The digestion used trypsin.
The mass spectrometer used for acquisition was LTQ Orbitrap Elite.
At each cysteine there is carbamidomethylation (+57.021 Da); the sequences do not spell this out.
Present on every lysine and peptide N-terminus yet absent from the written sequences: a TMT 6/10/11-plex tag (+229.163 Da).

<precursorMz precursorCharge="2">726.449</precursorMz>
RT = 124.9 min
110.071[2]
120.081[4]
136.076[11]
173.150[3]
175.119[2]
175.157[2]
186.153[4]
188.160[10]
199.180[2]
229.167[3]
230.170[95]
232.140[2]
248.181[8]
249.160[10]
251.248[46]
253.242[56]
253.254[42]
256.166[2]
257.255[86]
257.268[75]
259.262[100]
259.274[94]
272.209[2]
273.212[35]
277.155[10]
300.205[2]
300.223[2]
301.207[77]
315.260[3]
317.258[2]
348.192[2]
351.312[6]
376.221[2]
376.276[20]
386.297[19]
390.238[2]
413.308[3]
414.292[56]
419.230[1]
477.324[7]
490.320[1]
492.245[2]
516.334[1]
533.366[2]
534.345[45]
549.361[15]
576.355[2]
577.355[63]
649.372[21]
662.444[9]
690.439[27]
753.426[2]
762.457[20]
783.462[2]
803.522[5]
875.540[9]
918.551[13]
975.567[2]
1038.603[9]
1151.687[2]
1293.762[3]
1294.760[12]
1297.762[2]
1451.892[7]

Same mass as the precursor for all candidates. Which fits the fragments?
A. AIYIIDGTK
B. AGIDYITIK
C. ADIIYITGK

Select A (AIYIIDGTK). b and y ions matched: 15 for A, 4 for B and 6 for C.

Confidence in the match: 99%
Annotation:
mz,ion
230.170,intact tag
301.207,b1
577.355,b3
414.292,b2
534.345,y3
273.212,a1
690.439,b4
649.372,y4
762.457,y5
376.276,y1
386.297,a2
549.361,a3
918.551,b6
136.076,immonium Y
662.444,a4
1038.603,y7
875.540,y6
477.324,y2
1451.892,parent
803.522,b5
390.238,int(IYI)
975.567,b7
1151.687,y8
516.334,y3-H2O